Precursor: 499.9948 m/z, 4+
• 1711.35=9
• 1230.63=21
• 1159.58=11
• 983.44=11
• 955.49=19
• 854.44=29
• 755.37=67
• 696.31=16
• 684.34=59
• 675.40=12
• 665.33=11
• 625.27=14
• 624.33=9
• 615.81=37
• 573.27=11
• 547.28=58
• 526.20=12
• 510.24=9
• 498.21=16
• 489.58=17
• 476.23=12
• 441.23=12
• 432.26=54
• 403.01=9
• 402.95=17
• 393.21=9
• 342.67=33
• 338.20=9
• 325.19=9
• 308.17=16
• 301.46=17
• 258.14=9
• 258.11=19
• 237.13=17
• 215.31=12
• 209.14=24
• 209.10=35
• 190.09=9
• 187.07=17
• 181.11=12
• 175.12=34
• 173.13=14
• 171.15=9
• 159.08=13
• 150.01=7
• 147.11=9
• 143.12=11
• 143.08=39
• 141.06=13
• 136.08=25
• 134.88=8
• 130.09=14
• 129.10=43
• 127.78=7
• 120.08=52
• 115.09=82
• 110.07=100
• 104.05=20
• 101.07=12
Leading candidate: AADAMAHVAGFTVAHDVSAR
Assignment confidence: 99%
Matched intensity: 69%; Cleavages seen: 12 of 19; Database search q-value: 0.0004
What each peak is: [(175.12, "y1"), (432.26, "y4"), (547.28, "y5"), (684.34, "y6"), (342.67, "y6^2"), (755.37, "y7"), (854.44, "y8"), (955.49, "y9"), (1159.58, "y11"), (1230.63, "y12"), (615.81, "y12^2"), (489.58, "y14^3"), (143.08, "b2"), (258.11, "b3"), (115.09, "a2"), (141.06, "int(SA-18)"), (159.08, "int(SA)"), (181.11, "int(AH-28)"), (187.07, "int(AD)"), (209.10, "int(AH)"), (209.14, "int(HV-28)"), (237.13, "int(HV)"), (258.14, "int(VSA)"), (308.17, "int(AHV)"), (104.05, "immonium M"), (110.07, "immonium H"), (120.08, "immonium F")]

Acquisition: The origin of the sample is Sus scrofa domesticus. The sample was digested using trypsin. The fragmentation method was HCD, and the measurements were made on Q Exactive HF.